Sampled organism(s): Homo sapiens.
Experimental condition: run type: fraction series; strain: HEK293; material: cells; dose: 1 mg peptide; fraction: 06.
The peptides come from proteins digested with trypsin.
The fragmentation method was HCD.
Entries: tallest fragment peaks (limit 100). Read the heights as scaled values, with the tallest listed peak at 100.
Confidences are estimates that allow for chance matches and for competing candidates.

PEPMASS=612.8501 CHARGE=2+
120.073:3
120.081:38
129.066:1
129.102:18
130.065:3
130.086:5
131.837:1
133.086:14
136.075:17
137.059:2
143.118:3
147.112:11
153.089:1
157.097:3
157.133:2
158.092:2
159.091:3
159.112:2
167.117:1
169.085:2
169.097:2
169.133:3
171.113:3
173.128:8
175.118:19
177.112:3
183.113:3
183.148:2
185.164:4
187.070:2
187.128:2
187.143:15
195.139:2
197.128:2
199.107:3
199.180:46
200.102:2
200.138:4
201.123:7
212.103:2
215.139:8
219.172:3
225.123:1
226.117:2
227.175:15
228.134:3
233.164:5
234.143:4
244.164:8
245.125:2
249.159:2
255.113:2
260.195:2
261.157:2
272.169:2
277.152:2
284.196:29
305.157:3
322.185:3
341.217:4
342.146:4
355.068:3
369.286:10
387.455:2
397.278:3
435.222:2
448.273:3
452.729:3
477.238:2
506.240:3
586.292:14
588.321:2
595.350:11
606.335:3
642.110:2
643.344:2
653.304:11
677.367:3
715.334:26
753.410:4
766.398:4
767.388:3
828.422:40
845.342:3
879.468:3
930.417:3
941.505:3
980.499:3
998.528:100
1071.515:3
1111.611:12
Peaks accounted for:
y1	175.118
y2	322.185
y4	586.292
y5	715.334
y6	828.422
y7	941.505
y8	998.528
y9	1111.611
b2	227.175
b3	284.196
b4	397.278
y1-NH3	158.092
y2-NH3	305.157
a2	199.180
a4	369.286
LG-CO internal	143.118
LG internal	171.113
Imm-F	120.081
Imm-Y	136.075
Match: ILGLLQ(+0.98)TYFR
ID confidence: 0.99
Alternatives: none in contention
Calculated mass: 1223.6914 Da
Precursor error: -4.7 ppm
Share of listed intensity explained: 59%
Cleavages seen: 8 of 9
Neutral mass: 1223.686 Da